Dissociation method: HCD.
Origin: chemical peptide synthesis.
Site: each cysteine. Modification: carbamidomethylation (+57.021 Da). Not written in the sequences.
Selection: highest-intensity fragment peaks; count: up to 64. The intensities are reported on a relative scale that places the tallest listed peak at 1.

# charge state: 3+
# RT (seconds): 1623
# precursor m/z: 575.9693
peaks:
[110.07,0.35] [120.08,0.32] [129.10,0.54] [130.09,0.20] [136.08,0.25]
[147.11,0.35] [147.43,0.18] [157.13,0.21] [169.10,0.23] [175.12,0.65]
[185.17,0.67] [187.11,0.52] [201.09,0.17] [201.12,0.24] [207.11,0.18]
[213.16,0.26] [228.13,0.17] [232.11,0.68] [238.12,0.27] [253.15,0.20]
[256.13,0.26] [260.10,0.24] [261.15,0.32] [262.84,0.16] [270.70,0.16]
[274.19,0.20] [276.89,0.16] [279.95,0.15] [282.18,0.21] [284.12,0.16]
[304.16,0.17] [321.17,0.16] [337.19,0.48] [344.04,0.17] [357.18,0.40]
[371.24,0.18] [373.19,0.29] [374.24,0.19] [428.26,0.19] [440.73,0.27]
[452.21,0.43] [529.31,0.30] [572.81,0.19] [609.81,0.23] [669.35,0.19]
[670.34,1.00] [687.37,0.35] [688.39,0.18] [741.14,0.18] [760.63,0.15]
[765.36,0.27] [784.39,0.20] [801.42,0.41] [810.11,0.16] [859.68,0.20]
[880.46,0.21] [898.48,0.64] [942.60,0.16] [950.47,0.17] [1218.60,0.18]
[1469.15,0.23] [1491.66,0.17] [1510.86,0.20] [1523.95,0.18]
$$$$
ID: IVCVTSPAPNGTTGPVR
Estimated confidence: 99%
PTMs: only the fixed ones
Precursor error: -1.1 ppm
Share of listed intensity explained: 38%
Measured neutral mass: 1724.886 Da
Order taken from the database: I1-V2, V4-A8, G11-T12
Peak labels:
mz,ion
175.12,y1
274.19,y2
371.24,y3
428.26,y4
529.31,y5
687.37,y7
801.42,y8
898.48,y9
213.16,b2
373.19,b3
670.34,y7-NH3
784.39,y8-NH3
880.46,y9-H2O
440.73,y9-H2O(2+)
185.17,a2
238.12,SPA-H2O internal
256.13,SPA internal
357.18,TSPA internal